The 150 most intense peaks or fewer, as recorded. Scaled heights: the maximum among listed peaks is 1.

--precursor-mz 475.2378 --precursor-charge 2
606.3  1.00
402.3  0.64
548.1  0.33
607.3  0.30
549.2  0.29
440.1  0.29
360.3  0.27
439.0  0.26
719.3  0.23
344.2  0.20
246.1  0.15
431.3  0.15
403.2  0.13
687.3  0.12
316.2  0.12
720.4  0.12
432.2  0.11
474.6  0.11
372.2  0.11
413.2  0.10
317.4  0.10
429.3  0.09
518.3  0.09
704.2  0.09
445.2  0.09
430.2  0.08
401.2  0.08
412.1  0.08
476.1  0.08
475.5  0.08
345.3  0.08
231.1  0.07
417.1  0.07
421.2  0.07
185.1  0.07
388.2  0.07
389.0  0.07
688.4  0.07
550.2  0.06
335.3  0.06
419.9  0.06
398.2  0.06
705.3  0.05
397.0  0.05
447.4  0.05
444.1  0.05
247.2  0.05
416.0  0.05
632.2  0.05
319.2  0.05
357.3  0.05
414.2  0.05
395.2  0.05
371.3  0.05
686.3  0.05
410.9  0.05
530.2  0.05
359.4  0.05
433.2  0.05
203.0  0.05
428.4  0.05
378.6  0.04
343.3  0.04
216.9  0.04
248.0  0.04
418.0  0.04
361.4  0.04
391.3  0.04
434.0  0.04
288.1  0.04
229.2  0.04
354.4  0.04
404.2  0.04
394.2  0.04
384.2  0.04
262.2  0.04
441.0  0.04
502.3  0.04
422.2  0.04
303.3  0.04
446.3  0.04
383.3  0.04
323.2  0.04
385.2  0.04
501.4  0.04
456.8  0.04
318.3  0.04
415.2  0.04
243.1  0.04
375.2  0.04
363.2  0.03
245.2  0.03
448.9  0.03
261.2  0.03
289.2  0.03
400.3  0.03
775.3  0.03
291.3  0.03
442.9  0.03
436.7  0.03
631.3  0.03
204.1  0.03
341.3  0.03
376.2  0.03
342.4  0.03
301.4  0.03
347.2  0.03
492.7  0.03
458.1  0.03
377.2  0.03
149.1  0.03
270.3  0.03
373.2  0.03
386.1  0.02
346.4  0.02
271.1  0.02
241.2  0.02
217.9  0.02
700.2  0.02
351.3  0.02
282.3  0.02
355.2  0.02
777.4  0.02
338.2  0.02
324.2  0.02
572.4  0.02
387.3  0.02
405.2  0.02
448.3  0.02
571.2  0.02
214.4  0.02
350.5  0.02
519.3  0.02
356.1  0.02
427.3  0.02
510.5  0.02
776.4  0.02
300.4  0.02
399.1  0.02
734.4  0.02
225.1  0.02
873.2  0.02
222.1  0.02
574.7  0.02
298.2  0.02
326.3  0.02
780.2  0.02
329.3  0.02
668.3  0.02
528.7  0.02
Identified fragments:
246.1 y2 +AR
402.3 y4 +GV
606.3 y6 +GF
719.3 y7 +I
360.3 y7++
344.2 b3 +DDI
401.2 b4 +G
548.1 b5 +F
704.2 b7 +GV
775.3 b8 +A
530.2 b5-H2O
203.0 a2
403.2 y4 M+1
607.3 y6 M+1
705.3 b7 M+1
720.4 y7 M+1
Top hit: DDIGFGVAR
Estimated probability: 99%
Formula: C41H64N12O14 | Theoretical neutral mass: 948.4665 Da | Cleavages seen: 6 of 8 | Protein's organism: Pseudomonas putida | Precursor neutral mass: 948.461 Da | Order taken from the database: G6-V7

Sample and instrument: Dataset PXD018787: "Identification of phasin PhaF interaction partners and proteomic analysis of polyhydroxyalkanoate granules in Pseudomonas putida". The sample is from Pseudomonas putida KT2440. Recorded for this sample: strain: KT2440; material: PHA granules; medium: M63 nitrogen-limited minimal medium with 15 mM sodium octanoate; time: 24 hours; extract: glycerol gradient granule isolation. Proteins were subjected to digestion with trypsin. Fragmentation: CID; instrument: LTQ Orbitrap Velos. Fragment m/z values are accurate only to about 0.5.